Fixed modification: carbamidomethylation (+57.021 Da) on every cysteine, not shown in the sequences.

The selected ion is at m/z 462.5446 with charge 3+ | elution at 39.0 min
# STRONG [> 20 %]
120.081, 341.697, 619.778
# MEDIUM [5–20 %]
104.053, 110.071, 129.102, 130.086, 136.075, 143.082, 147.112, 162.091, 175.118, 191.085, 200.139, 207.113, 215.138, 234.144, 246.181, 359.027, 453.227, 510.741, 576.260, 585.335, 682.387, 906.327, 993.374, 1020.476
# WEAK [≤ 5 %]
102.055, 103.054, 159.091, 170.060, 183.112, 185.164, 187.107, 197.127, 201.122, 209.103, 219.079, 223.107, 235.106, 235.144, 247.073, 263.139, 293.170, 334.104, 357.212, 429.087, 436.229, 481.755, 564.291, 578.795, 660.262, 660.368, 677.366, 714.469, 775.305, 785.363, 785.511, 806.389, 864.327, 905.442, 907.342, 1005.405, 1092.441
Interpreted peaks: 147.112 -> y1 | 246.181 -> y2 | 806.389 -> y6 | 905.442 -> y7 | 453.227 -> y7²⁺ | 1020.476 -> y8 | 510.741 -> y8²⁺ | 576.260 -> y9²⁺ | 619.778 -> y10²⁺ | 235.106 -> b2 | 129.102 -> y1-H2O | 130.086 -> y1-NH3 | 357.212 -> y3-H2O | 993.374 -> b8-H2O | 207.113 -> a2 | 191.085 -> int SM-CO | 219.079 -> int SM | 247.073 -> int MD | 334.104 -> int SMD | 102.055 -> imm(E) | 104.053 -> imm(M) | 120.081 -> imm(F)
Suggested sequence: FSMDVCRDEVK, 99%
Monoisotopic mass: 1384.6115 Da
Share of listed intensity explained: 56%
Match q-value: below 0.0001
Protein: glutamate dehydrogenase [NAD(P)(+)] (100123602, A0A7M7GH58)
Order not fixed by the main ion series: C6-E9

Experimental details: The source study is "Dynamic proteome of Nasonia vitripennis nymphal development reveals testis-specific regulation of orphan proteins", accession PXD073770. The sample originates from Nasonia vitripennis. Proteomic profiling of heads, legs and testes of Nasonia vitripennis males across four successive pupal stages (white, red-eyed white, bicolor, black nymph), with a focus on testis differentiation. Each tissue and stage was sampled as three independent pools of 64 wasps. Proteolytic enzyme: trypsin. The peptides were measured on Q Exactive HF.